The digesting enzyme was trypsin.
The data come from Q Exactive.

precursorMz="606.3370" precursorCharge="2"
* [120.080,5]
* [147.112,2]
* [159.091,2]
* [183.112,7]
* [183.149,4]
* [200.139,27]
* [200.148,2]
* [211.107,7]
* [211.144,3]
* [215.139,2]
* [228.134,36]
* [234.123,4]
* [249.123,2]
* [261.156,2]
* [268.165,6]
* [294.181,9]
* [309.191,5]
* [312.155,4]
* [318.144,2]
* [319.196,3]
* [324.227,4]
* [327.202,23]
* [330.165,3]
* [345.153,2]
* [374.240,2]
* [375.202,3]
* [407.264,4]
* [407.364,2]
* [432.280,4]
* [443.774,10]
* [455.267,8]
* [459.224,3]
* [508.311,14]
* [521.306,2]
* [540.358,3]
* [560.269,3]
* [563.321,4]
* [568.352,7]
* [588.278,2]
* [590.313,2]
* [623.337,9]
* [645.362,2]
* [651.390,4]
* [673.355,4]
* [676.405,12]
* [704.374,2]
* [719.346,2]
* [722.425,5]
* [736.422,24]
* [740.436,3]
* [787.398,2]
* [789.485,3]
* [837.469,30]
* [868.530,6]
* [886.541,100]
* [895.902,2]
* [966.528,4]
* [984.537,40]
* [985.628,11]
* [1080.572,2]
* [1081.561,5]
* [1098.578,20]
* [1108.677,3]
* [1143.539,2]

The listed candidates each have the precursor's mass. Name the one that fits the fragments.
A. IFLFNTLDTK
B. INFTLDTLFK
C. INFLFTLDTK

Answer: B
Ion types: b and y; matched: 5 for A, 11 for B and 6 for C.

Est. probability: 0.99
Ions assigned: y1 147.112 | y2 294.181 | y3 407.264 | y4 508.311 | y5 623.337 | y6 736.422 | y7 837.469 | y8 984.537 | y9 1098.578 | b2 228.134 | b3 375.202 | y8-H2O 966.528 | y9-H2O 1080.572 | y9-NH3 1081.561 | b2-NH3 211.107 | b4-NH3 459.224 | b7-H2O 787.398 | a2 200.139 | TL internal 215.139 | FT internal 249.123 | TLD-H2O internal 312.155 | TLD internal 330.165 | immonium F 120.080